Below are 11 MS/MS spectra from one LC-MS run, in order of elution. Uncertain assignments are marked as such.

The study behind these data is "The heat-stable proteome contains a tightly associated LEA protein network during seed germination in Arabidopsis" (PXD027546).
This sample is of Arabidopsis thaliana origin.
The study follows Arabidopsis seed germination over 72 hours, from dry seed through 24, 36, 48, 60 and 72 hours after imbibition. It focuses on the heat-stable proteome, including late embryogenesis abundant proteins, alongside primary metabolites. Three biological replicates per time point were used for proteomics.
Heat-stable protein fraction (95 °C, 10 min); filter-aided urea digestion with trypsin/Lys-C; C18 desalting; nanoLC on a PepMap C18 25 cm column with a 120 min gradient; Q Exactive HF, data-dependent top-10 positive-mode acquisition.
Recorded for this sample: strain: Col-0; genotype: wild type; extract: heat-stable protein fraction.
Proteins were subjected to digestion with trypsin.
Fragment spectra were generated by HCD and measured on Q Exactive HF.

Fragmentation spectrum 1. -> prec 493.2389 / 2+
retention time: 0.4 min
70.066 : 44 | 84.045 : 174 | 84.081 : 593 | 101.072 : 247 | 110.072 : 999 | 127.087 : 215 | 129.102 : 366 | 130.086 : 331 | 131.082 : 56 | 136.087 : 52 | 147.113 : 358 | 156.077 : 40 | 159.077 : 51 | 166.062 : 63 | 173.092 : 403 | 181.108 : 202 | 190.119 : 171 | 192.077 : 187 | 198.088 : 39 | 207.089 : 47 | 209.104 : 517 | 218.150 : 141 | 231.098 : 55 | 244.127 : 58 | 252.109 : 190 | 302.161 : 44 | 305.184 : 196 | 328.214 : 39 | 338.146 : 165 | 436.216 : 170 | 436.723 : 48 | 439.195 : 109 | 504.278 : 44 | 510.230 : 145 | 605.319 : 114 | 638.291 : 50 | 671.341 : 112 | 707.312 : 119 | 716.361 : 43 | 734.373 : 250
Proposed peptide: [Carbamyl]-AHETAQSAK
Reliability: 0.90
Labelled peaks: {"imm H": 110.072, "imm K-NH3": 84.081, "y1-H2O": 129.102, "y1": 147.113, "y1-NH3": 130.086, "y7": 734.373, "imm Q": 101.072, "y3": 305.184, "b2": 252.109, "imm E-H2O": 84.045, "y8 2+": 436.216, "y2": 218.150, "y6": 605.319, "HETA internal": 439.195, "y5-NH3 2+": 244.127, "y5": 504.278, "y7-H2O": 716.361}

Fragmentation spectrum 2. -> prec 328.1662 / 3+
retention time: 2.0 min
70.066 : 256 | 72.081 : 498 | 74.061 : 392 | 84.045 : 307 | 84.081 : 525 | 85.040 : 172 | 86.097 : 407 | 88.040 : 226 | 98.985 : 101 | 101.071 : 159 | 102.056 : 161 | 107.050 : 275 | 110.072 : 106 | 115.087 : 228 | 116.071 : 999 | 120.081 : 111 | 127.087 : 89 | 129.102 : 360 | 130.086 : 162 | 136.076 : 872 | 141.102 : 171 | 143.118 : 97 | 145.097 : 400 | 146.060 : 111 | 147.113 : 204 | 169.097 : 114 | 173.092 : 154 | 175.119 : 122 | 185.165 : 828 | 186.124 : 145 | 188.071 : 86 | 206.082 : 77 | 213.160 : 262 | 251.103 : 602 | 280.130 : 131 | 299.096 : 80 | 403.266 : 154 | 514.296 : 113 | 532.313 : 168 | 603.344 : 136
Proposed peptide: DYTAEK[Carbamidomethyl]AK
Reliability: 0.65
Close rivals: other, probability 0.35
Labelled peaks: {"imm Y": 136.076, "a2": 251.103, "imm K-NH3": 84.081, "y1 2+": 74.061, "y1-H2O": 129.102, "imm E-H2O": 84.045, "a1": 88.040, "y1": 147.113, "y4": 532.313, "y1-NH3": 130.086, "imm E": 102.056, "y3": 403.266, "y5": 603.344, "y4-H2O": 514.296}

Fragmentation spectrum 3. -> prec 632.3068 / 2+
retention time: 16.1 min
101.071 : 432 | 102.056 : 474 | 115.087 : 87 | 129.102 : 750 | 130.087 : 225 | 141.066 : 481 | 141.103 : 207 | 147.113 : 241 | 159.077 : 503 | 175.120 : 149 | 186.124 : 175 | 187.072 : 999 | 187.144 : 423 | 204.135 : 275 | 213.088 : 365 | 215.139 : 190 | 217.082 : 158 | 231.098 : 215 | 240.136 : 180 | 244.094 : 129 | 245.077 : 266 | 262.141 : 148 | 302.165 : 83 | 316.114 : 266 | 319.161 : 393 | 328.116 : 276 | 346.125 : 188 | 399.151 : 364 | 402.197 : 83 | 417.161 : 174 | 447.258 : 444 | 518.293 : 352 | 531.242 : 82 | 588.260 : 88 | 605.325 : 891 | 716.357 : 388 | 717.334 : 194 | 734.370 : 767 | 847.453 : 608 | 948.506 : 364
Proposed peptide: ADETLESAKD[Carbamidomethyl]K
Reliability: 0.40
Close rivals: ADETLESAK[Carbamidomethyl]DK, probability 0.30; other, probability 0.30
The peaks do not settle the modification site.
Labelled peaks for the first candidate: {"b2": 187.072, "y5": 605.325, "y6": 734.370, "y1-H2O": 129.102, "y7": 847.453, "a2": 159.077, "imm E": 102.056, "y3": 447.258, "TL-CO internal": 187.144, "y2": 319.161, "y6-H2O": 716.357, "ET-H2O internal": 213.088, "b4-H2O": 399.151, "y8": 948.506, "y4": 518.293, "DET-H2O internal": 328.116, "b3": 316.114, "DE internal": 245.077, "y1": 147.113, "y1-NH3": 130.087, "ET internal": 231.098, "y6-NH3": 717.334, "TL internal": 215.139, "DET internal": 346.125, "b4": 417.161, "ES internal": 217.082}

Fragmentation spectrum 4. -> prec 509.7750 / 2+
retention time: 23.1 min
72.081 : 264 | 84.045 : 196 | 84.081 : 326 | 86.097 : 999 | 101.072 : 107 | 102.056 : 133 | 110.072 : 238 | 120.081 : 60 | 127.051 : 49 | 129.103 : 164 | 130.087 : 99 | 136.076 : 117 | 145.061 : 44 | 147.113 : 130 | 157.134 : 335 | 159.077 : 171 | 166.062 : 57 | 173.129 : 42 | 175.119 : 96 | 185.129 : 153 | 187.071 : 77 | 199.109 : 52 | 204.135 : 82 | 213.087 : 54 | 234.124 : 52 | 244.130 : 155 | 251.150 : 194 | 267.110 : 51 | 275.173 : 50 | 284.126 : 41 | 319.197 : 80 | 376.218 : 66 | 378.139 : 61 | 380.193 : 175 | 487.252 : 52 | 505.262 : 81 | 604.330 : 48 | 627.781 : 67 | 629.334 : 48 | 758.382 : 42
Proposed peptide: LAETVE[Carbamidomethyl]TAK
Reliability: 0.55
Close rivals: other, probability 0.45
Labelled peaks: {"imm L/I": 86.097, "a2": 157.134, "imm K-NH3": 84.081, "imm V": 72.081, "imm E-H2O": 84.045, "y1-H2O": 129.103, "y4-H2O 2+": 244.130, "b2": 185.129, "imm E": 102.056, "y1": 147.113, "y1-NH3": 130.087, "y4": 505.262, "y3": 319.197, "y4-H2O": 487.252, "y5": 604.330}

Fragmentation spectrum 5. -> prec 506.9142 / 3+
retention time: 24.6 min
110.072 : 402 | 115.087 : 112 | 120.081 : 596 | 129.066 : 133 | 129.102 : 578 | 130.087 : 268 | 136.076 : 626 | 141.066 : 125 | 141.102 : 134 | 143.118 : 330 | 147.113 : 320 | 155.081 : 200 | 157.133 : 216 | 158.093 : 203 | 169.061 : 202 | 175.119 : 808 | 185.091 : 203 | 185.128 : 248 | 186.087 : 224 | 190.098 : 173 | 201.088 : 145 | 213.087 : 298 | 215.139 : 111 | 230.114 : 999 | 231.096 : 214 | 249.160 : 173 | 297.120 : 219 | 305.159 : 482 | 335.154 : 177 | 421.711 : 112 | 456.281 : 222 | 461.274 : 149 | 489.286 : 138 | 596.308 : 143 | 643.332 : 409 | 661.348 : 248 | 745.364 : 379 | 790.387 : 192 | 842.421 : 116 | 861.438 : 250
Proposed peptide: EGQTEIAEAEK[Carbamidomethyl]EK
Reliability: 0.20
Close rivals: EGQTEIAEAEKE[Carbamidomethyl]K, probability 0.20; other, probability 0.60
The peaks do not settle the modification site.
Labelled peaks for the first candidate: {"y1-H2O": 129.102, "y5-H2O": 643.332, "y1": 147.113, "y1-NH3": 130.087, "y7": 861.438, "y5": 661.348, "b3-H2O": 297.120, "b2-H2O": 169.061, "y6": 790.387, "y3": 461.274}

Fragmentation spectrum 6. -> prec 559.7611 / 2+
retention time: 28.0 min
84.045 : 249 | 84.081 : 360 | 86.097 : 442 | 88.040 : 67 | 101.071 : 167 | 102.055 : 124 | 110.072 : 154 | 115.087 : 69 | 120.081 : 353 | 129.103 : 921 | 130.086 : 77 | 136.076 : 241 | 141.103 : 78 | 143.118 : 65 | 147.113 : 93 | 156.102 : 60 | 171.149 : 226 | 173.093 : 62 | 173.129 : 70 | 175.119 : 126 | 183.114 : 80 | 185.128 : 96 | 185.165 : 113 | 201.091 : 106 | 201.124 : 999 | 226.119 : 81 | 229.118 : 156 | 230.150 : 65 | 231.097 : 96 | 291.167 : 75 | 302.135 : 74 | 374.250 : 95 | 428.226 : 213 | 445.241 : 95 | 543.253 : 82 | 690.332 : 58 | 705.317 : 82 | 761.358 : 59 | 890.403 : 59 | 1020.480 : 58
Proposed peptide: DIEAFN[Deamidated]HGSK
Reliability: 0.99
Labelled peaks: {"a2": 201.124, "y1-H2O": 129.103, "imm L/I": 86.097, "imm K-NH3": 84.081, "imm F": 120.081, "imm E-H2O": 84.045, "y4": 428.226, "b2": 229.118, "imm H": 110.072, "imm E": 102.055, "y1": 147.113, "y5": 543.253, "y1-NH3": 130.086, "y3": 291.167, "a1": 88.040, "y8": 890.403, "y7": 761.358}

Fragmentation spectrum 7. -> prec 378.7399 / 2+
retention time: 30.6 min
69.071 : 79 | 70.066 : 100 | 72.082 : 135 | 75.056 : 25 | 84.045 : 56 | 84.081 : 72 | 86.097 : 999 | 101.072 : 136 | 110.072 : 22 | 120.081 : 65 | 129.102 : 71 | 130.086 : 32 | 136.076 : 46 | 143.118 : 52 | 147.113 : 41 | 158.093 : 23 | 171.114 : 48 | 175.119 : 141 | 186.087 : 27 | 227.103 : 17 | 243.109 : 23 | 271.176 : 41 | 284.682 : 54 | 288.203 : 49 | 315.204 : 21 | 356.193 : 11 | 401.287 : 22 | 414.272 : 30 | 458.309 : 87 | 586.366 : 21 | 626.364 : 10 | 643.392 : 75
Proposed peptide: IGQGIIR
Reliability: 0.99
Labelled peaks: {"imm L/I": 86.097, "y1": 175.119, "imm Q": 101.072, "y4": 458.309, "y6": 643.392, "imm Q-NH3": 84.045, "a2": 143.118, "y2": 288.203, "b2": 171.114, "a3": 271.176, "GQ internal": 186.087, "GQG internal": 243.109, "y1-NH3": 158.093, "y3": 401.287, "y5": 586.366, "b4": 356.193, "y6-NH3": 626.364}

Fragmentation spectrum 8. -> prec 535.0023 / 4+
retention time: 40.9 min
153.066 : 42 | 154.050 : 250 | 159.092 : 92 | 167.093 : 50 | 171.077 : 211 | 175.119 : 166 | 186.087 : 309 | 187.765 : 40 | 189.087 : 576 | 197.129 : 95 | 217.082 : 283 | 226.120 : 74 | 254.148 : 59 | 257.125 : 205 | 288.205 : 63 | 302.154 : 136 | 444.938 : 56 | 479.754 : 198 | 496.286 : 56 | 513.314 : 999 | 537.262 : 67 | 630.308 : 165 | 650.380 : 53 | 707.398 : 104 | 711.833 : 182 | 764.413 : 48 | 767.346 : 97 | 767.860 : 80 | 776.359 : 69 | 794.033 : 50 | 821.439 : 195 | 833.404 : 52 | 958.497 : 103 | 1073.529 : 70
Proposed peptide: SEAGQIEYWDHNH[Carbamidomethyl]PQLR
Reliability: 0.60
Close rivals: SEAGQIEYWDH[Carbamidomethyl]NHPQLR, probability 0.15; other, probability 0.25
The peaks do not settle the modification site.
Labelled peaks for the first candidate: {"y4": 513.314, "a2": 189.087, "GQ internal": 186.087, "b2": 217.082, "AGQ internal": 257.125, "y7 2+": 479.754, "y6": 821.439, "y10 2+": 711.833, "y1": 175.119, "y9 2+": 630.308, "y5": 707.398, "y7": 958.497, "y11-H2O 2+": 767.346, "imm W": 159.092, "PQ internal": 226.120, "y8": 1073.529, "y11 2+": 776.359, "y8 2+": 537.262, "y2": 288.205, "y4-NH3": 496.286}

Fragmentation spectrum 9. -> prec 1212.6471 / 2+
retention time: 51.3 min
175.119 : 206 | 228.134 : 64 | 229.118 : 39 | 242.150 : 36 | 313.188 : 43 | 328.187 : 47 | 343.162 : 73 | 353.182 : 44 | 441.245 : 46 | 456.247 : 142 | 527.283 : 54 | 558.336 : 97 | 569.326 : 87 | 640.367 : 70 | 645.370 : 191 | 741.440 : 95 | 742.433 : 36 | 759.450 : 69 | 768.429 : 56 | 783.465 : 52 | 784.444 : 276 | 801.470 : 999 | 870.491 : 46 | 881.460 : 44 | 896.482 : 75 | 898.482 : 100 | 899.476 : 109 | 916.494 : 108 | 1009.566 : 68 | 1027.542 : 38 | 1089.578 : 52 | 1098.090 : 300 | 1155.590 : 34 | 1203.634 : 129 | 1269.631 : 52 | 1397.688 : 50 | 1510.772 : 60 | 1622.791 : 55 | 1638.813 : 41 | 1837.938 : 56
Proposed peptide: IDVQLAQQLQNQQDSRGNIVR at M+1
Reliability: 0.99
Labelled peaks: {"y7": 801.470, "y19 2+": 1098.090, "y7-NH3": 784.444, "y1": 175.119, "b4": 456.247, "prec-NH3 2+": 1203.634, "y8-NH3": 899.476, "y8": 916.494, "y8-H2O": 898.482, "y5": 558.336, "b5": 569.326, "b8": 896.482, "DVQ internal": 343.162, "b6": 640.367, "b9": 1009.566, "VQ internal": 228.134, "y13-NH3": 1510.772, "b7": 768.429, "y16-NH3": 1837.938, "b14": 1622.791, "y11-NH3": 1269.631, "y19-NH3 2+": 1089.578, "y7-H2O": 783.465, "y12-NH3": 1397.688, "b3": 328.187, "QLAQ internal": 441.245, "QLA internal": 313.188, "y14-NH3": 1638.813, "b2": 229.118, "y9-NH3": 1027.542, "QL internal": 242.150, "y20 2+": 1155.590}

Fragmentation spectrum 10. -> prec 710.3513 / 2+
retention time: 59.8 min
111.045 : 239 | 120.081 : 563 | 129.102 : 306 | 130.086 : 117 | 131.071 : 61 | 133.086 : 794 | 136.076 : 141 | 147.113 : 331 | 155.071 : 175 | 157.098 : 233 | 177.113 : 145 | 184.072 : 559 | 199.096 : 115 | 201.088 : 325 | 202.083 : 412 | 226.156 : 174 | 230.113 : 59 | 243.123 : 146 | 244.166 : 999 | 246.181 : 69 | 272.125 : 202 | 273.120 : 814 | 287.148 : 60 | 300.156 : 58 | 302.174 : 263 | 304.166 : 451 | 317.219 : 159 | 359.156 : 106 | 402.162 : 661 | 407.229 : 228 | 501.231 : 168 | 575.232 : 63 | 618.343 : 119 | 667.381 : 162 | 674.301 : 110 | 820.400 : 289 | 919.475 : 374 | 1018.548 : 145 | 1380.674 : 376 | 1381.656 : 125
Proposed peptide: [Carbamyl]-SAAEVVSDTAEAVK
Reliability: 0.90
Labelled peaks: {"b3": 273.120, "b4": 402.162, "b2-H2O": 184.072, "b2": 202.083, "y9": 919.475, "y1": 147.113, "y1-H2O": 129.102, "y8": 820.400, "AAE internal": 272.125, "b5": 501.231, "y3": 317.219, "y10": 1018.548, "y6": 618.343, "y1-NH3": 130.086, "y2": 246.181, "AEV internal": 300.156}

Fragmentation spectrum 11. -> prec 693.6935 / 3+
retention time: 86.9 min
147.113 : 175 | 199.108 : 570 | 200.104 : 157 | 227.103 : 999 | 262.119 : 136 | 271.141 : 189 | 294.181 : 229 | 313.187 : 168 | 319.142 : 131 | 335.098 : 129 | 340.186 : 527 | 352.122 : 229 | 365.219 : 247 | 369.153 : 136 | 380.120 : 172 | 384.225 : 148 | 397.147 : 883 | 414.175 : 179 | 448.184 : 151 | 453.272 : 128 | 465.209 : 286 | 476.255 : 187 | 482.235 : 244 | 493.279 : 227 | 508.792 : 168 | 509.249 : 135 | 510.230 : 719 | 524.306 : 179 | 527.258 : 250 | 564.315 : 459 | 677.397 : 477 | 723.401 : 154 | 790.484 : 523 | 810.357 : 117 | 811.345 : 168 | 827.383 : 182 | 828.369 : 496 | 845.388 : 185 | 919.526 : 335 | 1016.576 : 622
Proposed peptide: [Carbamidomethyl]-QNNIFNGFAPEILAQAFK
Reliability: 0.60
Close rivals: other, probability 0.40
Labelled peaks: {"PE internal": 227.103, "b3-NH3": 397.147, "b4-NH3": 510.230, "y9": 1016.576, "PE-CO internal": 199.108, "PEI internal": 340.186, "y7": 790.484, "b7-NH3": 828.369, "y6": 677.397, "y5": 564.315, "y8": 919.526, "b4": 527.258, "y3": 365.219, "y2": 294.181, "y4": 493.279, "AQA internal": 271.141, "y4-NH3": 476.255, "b7": 845.388, "b7-H2O": 827.383, "b3": 414.175, "PEILA internal": 524.306, "y1": 147.113, "LAQ internal": 313.187, "y9 2+": 508.792, "AQ internal": 200.104, "LAQA internal": 384.225, "FN internal": 262.119, "b4-H2O": 509.249, "FNG internal": 319.142, "PEIL internal": 453.272}